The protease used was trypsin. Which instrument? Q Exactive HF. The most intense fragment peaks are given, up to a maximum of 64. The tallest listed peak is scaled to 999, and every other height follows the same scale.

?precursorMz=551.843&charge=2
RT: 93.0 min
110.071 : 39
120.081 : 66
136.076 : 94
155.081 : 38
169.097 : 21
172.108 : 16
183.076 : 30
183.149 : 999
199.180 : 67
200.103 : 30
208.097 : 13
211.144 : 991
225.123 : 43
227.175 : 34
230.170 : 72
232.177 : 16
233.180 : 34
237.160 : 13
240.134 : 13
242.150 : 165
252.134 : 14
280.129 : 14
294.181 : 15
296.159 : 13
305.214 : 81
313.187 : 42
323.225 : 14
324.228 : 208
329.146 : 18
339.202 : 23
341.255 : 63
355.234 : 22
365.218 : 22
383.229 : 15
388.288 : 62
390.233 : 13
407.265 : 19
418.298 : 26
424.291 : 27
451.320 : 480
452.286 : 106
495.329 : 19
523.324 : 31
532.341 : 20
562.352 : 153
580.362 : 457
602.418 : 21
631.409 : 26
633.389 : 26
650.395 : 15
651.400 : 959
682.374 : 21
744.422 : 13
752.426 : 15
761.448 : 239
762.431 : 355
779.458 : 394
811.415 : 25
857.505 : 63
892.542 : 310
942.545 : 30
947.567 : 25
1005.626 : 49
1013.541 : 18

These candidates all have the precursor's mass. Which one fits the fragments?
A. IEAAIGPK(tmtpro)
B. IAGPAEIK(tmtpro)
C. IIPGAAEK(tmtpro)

C = IIPGAAEK(tmtpro).

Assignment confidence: strong, 95%
Matched peaks: 451.320 [y1], 580.362 [y2], 651.400 [y3], 779.458 [y5], 390.233 [y5++], 227.175 [b2], 324.228 [b3], 452.286 [b5], 523.324 [b6], 562.352 [y2-H2O], 633.389 [y3-H2O], 761.448 [y5-H2O], 762.431 [y5-NH3], 199.180 [a2], 424.291 [a5], 495.329 [a6], 155.081 [int PG], 183.149 [int IP-CO], 200.103 [int GAA], 211.144 [int IP], 329.146 [int GAAE], 339.202 [int IPGA], 305.214 [intact tag]